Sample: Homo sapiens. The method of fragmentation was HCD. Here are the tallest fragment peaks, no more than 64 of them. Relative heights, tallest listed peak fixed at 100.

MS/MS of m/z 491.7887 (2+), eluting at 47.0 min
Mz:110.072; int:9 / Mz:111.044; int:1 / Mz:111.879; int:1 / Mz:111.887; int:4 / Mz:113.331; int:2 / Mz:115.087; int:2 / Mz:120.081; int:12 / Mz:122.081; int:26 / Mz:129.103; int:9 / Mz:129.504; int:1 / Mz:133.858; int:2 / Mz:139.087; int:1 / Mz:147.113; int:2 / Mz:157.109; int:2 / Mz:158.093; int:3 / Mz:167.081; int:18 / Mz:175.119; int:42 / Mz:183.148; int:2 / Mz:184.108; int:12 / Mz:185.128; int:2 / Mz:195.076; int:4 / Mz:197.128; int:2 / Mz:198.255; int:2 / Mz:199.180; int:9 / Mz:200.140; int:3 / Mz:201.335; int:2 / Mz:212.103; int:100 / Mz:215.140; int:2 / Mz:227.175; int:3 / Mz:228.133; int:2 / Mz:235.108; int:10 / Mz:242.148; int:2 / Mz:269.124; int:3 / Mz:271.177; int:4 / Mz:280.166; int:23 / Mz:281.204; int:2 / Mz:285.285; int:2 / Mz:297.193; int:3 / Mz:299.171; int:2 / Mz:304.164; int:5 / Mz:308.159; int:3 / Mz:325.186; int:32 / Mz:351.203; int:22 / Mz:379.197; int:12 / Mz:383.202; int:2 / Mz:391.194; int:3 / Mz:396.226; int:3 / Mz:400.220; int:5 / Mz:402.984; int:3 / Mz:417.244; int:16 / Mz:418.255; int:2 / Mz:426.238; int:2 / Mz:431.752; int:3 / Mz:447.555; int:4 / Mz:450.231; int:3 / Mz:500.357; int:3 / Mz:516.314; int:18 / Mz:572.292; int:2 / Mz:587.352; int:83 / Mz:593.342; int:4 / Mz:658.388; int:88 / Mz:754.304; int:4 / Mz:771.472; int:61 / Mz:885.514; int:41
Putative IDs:
- PNLAAVLER (99%)
Molecular formula: C43H75N13O13; Explained intensity: 72%; From protein: Ubiquitin-conjugating enzyme E2 Q1 (UBE2Q1, Q7Z7E8); Position in protein: 126-134; Taxon: Homo sapiens; Stretches of unproven order: none
Peak annotations:
  157.109 y1-H2O
  158.093 y1-NH3
  175.119 y1
  184.108 a2
  185.128 LA internal
  195.076 b2-NH3
  200.140 NL-CO internal
  212.103 b2
  228.133 NL internal
  242.148 AAV internal
  297.193 a3
  299.171 NLA internal
  304.164 y2
  308.159 b3-NH3
  325.186 b3
  379.197 b4-NH3
  396.226 b4
  400.220 y3-NH3
  417.244 y3
  450.231 b5-NH3
  516.314 y4
  587.352 y5
  658.388 y6
  771.472 y7
  885.514 y8